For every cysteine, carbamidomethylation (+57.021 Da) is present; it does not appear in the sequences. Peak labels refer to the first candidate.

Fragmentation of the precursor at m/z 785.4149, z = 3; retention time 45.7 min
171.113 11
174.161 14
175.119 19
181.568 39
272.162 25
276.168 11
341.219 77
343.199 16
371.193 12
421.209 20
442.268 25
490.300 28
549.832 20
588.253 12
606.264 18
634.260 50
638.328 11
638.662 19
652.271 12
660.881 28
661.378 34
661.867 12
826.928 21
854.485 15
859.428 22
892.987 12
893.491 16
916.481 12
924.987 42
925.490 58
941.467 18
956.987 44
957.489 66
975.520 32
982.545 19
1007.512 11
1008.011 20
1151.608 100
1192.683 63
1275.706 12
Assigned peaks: y1 at 175.119, y2 at 276.168, y4 at 490.300, y7 at 854.485, y8 at 982.545, y10 at 1192.683, y16++ at 956.987, y17++ at 1007.512, b2 at 171.113, b3 at 341.219, b4 at 442.268, y16-CH4SO++ at 924.987, int AK(ac)T at 343.199, y16-CH4SO++ iso1 at 925.490, y16++ iso1 at 957.489, y17++ iso1 at 1008.011
Proposed sequence: VAK(ac)TPVTM(ox)EM(ox)PIQNHITITR
Match probability: 90%
Competing matches: none close
Modified residues: acetylation on K3, oxidation on M8 and oxidation on M10
Chemical formula: C101H172N28O32S2
Theoretical neutral mass: 2353.2134 Da
Mass error: +4.0 ppm
Share of listed intensity explained: 48%
Bonds covered: 9 of 19
Precursor neutral mass: 2353.223 Da

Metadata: Taxon: Saccharomyces cerevisiae. Sample conditions: material: cells; medium: medium lacking leucine and uracil. The peptides come from proteins digested with trypsin. Instrument and fragmentation method: Orbitrap Eclipse, HCD.